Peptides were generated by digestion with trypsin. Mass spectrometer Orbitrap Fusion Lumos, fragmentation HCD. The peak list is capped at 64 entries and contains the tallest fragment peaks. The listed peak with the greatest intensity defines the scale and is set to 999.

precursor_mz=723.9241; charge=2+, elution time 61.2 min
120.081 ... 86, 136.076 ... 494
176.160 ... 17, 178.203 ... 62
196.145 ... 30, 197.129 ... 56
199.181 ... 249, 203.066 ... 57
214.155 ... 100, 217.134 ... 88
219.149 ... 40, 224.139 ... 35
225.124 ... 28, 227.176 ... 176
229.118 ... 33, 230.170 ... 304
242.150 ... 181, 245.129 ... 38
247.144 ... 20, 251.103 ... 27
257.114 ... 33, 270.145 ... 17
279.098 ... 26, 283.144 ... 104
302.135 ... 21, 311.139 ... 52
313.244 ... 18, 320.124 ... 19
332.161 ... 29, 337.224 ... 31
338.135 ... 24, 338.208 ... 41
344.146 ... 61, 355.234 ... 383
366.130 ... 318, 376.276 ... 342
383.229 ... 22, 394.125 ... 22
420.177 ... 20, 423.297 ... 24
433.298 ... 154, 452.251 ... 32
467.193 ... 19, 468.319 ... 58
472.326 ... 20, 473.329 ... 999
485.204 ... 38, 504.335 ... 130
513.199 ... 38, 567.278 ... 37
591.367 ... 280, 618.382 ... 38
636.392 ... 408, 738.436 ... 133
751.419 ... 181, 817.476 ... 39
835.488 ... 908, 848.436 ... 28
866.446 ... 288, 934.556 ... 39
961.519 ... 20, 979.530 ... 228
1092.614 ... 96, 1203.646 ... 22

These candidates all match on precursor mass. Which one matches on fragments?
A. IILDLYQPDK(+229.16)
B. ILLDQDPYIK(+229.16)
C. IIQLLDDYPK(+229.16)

The answer is IIQLLDDYPK(+229.16), option C.

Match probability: 0.99
Assignments: 376.276 [y1], 473.329 [y2], 636.392 [y3], 751.419 [y4], 866.446 [y5], 979.530 [y6], 1092.614 [y7], 227.176 [b2], 355.234 [b3], 468.319 [b4], 618.382 [y3-18], 848.436 [y5-18], 961.519 [y6-18], 1203.646 [y8-17], 337.224 [b3-18], 338.208 [b3-17], 199.181 [a2], 214.155 [int(IQ-28)], 229.118 [int(LD)], 242.150 [int(IQ)], 251.103 [int(DY-28)], 279.098 [int(DY)], 344.146 [int(LDD)], 394.125 [int(DDY)], 136.076 [imm. Y], 230.170 [whole tag]